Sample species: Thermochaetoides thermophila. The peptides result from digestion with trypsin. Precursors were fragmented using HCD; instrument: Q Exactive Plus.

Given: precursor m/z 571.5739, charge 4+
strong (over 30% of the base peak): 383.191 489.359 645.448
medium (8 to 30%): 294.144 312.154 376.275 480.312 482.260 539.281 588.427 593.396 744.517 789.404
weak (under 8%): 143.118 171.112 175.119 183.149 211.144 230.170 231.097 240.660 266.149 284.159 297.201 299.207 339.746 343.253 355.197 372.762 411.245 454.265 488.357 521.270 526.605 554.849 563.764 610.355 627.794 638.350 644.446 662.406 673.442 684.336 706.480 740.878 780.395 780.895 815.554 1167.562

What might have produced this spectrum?
[TMT6plex]-IHLIPLLQAEEDRDHVR - 99%

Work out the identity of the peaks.
  175.119 y1
  411.245 y3
  563.764 y9^2+
  627.794 y10^2+
  684.336 y11^2+
  740.878 y12^2+
  789.404 y13^2+
  526.605 y13^3+
  343.253 b1
  480.312 b2
  240.660 b2^2+
  593.396 b3
  297.201 b3^2+
  706.480 b4
  780.395 y13-H2O^2+
  780.895 y13-NH3^2+
  230.170 tag ion

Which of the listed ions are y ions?
y1, y3, y9, y10, y11, y12 and y13.

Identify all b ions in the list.
b1, b2, b3 and b4.

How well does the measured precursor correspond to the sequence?
That is an error of -1.4 ppm, since the calculated m/z is 571.5747.